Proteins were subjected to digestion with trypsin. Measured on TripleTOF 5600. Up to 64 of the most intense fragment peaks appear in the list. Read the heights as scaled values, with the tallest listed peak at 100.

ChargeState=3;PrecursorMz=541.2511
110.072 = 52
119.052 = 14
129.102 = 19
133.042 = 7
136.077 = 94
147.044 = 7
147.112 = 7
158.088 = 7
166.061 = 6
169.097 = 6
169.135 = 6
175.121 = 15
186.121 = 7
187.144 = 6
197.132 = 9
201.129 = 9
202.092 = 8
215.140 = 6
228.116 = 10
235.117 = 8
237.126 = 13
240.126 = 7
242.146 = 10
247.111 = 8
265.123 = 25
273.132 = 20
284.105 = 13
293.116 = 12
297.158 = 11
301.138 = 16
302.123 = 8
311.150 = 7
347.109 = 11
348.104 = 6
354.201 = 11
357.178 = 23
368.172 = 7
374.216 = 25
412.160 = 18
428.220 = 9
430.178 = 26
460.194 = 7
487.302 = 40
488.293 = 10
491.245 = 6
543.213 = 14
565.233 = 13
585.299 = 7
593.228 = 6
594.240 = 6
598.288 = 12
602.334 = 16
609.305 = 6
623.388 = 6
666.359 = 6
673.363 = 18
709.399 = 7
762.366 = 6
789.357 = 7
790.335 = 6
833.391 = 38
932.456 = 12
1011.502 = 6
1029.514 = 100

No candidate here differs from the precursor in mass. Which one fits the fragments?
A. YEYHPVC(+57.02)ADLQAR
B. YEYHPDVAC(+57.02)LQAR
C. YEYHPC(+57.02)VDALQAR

Final answer: A, YEYHPVC(+57.02)ADLQAR. Matched b and y ions per candidate: 11 for A, 7 for B and 8 for C.

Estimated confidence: 99%
Annotated peaks: 175.121 (y1) | 374.216 (y3) | 487.302 (y4) | 602.334 (y5) | 673.363 (y6) | 833.391 (y7) | 932.456 (y8) | 1029.514 (y9) | 293.116 (b2) | 593.228 (b4) | 789.357 (b6) | 585.299 (y5-NH3) | 1011.502 (y9-H2O) | 265.123 (a2) | 235.117 (int(HP)) | 357.178 (int(DLQ)) | 110.072 (imm(H)) | 133.042 (imm(C(cam))) | 136.077 (imm(Y))